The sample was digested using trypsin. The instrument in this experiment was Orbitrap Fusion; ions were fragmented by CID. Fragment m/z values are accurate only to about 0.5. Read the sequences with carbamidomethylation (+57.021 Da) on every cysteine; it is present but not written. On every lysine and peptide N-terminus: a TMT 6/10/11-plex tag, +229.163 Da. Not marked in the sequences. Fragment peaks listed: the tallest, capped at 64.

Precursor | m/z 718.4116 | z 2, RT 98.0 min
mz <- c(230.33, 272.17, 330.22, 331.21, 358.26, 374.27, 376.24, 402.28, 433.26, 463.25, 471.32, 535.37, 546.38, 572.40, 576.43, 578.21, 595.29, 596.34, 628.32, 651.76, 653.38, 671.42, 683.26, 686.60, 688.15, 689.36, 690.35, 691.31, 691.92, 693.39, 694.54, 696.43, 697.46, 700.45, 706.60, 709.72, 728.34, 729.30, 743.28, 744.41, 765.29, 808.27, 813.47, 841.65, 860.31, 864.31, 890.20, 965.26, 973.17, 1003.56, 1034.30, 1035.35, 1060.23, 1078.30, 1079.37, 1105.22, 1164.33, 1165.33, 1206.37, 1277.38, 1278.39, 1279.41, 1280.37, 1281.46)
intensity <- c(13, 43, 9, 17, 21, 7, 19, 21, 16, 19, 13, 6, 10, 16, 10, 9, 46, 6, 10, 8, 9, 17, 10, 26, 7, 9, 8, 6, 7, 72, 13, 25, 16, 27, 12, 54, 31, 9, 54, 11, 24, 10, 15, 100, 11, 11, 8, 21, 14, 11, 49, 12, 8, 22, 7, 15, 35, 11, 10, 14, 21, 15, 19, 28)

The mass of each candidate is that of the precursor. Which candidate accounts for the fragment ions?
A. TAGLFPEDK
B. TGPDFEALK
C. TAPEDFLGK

Choice C (TAPEDFLGK). How many b and y ions does each candidate match? 8 for A, 5 for B and 14 for C.

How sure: 99%
Matched peaks:
m/z 376.24: y1
m/z 433.26: y2
m/z 546.38: y3
m/z 693.39: y4
m/z 331.21: b1
m/z 402.28: b2
m/z 628.32: b4
m/z 743.28: b5
m/z 1003.56: b7
m/z 358.26: y1-H2O
m/z 374.27: a2
m/z 471.32: a3
m/z 709.72: prec-H2O^2
m/z 694.54: y4 isotope
m/z 744.41: b5 isotope